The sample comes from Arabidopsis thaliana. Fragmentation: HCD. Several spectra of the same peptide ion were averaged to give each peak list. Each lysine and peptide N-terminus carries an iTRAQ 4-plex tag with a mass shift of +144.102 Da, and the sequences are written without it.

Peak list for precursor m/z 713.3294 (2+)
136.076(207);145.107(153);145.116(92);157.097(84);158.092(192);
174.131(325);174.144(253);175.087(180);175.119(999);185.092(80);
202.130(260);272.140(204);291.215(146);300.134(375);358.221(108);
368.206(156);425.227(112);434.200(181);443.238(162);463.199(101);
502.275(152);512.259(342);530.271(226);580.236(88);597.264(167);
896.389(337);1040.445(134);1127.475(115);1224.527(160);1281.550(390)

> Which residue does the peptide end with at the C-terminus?
R (arginine).

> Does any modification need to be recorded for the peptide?
Yes, the peptide is modified: oxidation on W7.

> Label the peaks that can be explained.
y1+ = 175.119, y4+ = 434.200, y5+ = 597.264, y7+ = 896.389, y9+ = 1040.445, y10+ = 1127.475, y11+ = 1224.527, b1+ = 202.130, b4+ = 443.238, b5+ = 530.271, y1-NH3+ = 158.092, y2-H2O+ = 272.140, y5-NH3+ = 580.236, b3-H2O+ = 368.206, b4-H2O+ = 425.227, b5-H2O+ = 512.259, a3+ = 358.221, a5+ = 502.275, internal PS-CO = 157.097, internal PS = 185.092, internal PW[Oxidation] = 300.134, internal PW[Oxidation]Y = 463.199, immonium Y = 136.076, tag ion = 145.107

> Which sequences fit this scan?
GPSGSPW[Oxidation]YGSDR, secure